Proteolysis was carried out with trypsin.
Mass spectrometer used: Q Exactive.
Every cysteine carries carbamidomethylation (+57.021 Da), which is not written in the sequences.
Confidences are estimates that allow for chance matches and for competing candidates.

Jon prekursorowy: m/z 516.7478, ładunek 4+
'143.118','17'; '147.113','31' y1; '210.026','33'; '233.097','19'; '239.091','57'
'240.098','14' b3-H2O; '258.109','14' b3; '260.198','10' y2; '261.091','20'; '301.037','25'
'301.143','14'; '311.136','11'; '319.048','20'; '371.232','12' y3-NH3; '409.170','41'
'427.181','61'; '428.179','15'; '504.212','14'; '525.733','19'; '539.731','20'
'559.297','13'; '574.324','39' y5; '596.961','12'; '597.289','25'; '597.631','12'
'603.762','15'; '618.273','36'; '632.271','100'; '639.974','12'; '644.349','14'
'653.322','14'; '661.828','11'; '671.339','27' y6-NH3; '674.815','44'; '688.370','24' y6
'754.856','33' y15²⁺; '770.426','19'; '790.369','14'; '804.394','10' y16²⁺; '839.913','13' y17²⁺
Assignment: GAEQAVADINAAGGINGEQIK with a calcium ion in place of two protons (+37.947 Da); the site is not settled
Probability: 40%
Measured neutral mass: 2062.962 Da